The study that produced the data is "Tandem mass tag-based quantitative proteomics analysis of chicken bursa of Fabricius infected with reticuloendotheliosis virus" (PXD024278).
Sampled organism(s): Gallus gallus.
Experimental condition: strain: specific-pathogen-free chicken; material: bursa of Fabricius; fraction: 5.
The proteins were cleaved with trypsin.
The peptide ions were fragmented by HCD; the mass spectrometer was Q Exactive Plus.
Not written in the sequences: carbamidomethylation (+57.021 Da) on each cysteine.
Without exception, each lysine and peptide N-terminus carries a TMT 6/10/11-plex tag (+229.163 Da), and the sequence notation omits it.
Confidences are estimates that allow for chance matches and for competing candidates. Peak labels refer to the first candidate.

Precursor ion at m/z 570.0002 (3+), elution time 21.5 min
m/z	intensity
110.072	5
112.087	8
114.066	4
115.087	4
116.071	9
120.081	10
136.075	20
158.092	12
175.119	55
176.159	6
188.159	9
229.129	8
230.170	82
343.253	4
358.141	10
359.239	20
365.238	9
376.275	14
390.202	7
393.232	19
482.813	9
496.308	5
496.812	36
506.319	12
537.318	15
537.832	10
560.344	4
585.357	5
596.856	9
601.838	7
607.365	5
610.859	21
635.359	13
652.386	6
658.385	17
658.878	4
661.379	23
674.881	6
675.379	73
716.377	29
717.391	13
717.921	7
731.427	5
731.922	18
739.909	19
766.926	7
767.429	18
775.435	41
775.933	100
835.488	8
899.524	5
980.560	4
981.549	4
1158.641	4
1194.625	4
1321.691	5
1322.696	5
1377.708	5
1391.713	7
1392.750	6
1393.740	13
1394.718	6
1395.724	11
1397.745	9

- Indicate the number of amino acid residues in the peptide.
  It contains 10 residues.

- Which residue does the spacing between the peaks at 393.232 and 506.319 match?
  A difference of 113.087 is observed; it matches leucine or isoleucine (L/I), residue mass 113.084.

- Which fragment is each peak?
  - Imm-R-NH3, 112.09
- Imm-Y, 136.08
- y1-NH3, 158.09
- y1, 175.12
- y2-NH3, 229.13
- intact tag, 230.17
- int. PME, 358.14
- y3, 359.24
- a1, 365.24
- b1, 393.23
- b4^2+, 496.81
- b2, 506.32
- y7^2+, 537.32
- y8^2+, 601.84
- a3, 607.37
- b6^2+, 610.86
- b3, 635.36
- y9^2+, 658.39
- b7^2+, 675.38
- y6, 716.38
- b8^2+, 731.92

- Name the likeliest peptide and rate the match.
  YLEKPMEIAR
Chance of being right: 99%

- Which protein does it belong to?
  Signal transducer and activator of transcription 3 (STAT3, Q6DV79), residues 94 to 103.